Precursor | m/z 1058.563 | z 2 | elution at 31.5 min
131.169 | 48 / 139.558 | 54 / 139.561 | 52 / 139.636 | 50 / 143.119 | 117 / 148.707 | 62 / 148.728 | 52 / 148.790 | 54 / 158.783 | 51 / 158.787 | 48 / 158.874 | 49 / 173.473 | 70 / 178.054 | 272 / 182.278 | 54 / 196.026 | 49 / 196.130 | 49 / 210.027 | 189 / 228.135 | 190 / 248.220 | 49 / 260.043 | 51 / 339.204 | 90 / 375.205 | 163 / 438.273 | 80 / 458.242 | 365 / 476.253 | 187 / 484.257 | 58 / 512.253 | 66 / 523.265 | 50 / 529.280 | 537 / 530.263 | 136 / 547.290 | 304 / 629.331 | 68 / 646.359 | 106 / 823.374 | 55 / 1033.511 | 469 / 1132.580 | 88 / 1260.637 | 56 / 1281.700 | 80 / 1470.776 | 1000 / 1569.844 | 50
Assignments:
523.265  y4
823.374  y7 +GNE
1033.511  y9 +PI
1132.580  y10 +V
1260.637  y11 +Q
1470.776  y13 +PI
1569.844  y14 +V
228.135  b2 +[Carbamidomethyl]-LG
375.205  b3 +F
476.253  b4 +T
547.290  b5 +A
646.359  b6 +V
458.242  b4-H2O
529.280  b5-H2O
143.119  a1
339.204  internal-PIQ
438.273  internal-VPIQ
Suggested sequence: [Carbamidomethyl]-LGFTAVPIQVPIGNESNFR [favoured, 75%]; anything else [outside chance, 25%]
Observed mass: 2115.111 Da

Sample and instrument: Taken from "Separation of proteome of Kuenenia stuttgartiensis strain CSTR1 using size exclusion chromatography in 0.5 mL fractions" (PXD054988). Organism of origin: Candidatus Kuenenia stuttgartensis. The sample: run type: fraction series; strain: CSTR1; material: cell extract; extract: size exclusion fraction F18 (0.5 mL); fraction: F18. The peptides result from digestion with trypsin. Spectra were acquired by HCD fragmentation; the instrument was Orbitrap Fusion.